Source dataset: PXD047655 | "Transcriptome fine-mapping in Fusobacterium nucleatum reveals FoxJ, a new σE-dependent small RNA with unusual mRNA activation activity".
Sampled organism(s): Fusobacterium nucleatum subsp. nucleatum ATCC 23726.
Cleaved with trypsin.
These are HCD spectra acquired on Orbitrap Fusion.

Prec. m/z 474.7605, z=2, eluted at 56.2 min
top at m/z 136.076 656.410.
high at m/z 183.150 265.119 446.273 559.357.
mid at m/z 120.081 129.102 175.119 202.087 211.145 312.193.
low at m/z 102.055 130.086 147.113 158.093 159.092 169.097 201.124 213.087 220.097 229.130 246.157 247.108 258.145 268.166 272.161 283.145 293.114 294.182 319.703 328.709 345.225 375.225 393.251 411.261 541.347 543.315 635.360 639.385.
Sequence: YEPLTVAR 99%
Mods: none; Calculated monoisotopic mass: 947.5076 Da; Bond coverage: 6 of 7; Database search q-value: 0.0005; Source protein: site-specific DNA-methyltransferase (adenine-specific) (HMPREF0397_1331, D5RDP6); Location: 1120-1127; Stretches of unproven order: Y1-E2
Labelled peaks: 136.076: Imm-Y, 656.410: y6, 446.273: y4, 265.119: a2, 559.357: y5, 183.150: int. PL-CO, 175.119: y1, 211.145: int. PL, 312.193: int. PLT, 293.114: b2, 345.225: y3, 229.130: y2-NH3, 328.709: y6^2, 319.703: y6-H2O^2, 294.182: int. PLT-H2O, 246.157: y2, 541.347: y5-H2O, 102.055: Imm-E, 639.385: y6-NH3, 158.093: y1-NH3, 201.124: int. TV, 272.161: int. TVA, 411.261: int. PLTV